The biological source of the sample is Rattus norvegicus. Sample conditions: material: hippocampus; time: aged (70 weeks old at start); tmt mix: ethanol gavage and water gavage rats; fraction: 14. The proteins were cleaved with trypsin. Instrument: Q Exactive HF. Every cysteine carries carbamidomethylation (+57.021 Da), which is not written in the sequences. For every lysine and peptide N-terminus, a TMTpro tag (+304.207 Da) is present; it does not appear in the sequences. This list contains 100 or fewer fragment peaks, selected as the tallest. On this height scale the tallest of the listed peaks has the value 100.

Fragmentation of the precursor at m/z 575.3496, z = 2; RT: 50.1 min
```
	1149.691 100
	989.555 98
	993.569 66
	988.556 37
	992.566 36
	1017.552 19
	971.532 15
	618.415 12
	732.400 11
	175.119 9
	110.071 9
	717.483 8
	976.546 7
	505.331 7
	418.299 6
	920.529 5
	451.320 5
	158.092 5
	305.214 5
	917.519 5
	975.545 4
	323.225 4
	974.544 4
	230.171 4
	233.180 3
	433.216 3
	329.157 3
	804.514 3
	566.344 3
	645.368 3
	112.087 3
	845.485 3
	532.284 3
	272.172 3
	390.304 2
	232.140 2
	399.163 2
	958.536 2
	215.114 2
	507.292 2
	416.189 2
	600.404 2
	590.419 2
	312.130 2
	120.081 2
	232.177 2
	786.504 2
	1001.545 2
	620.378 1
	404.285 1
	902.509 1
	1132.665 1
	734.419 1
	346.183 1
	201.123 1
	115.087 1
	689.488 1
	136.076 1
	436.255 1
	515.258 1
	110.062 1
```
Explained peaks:
175.119: y1 +R
232.140: y2 +G
346.183: y3 +N
433.216: y4 +S
532.284: y5 +V
645.368: y6 +L
732.400: y7 +S
418.299: b1 +L
505.331: b2 +S
618.415: b3 +L
717.483: b4 +V
804.514: b5 +S
158.092: y1-NH3
215.114: y2-NH3
329.157: y3-NH3
416.189: y4-NH3
515.258: y5-NH3
600.404: b3-H2O
786.504: b5-H2O
390.304: a1
590.419: a3
689.488: a4
566.344: precursor-H2O^2
1149.691: precursor
112.087: imm. R-NH3
305.214: intact tag
ID: LSLVSNGR (99%)
Modifications: only the fixed ones
Intensity explained: 36%
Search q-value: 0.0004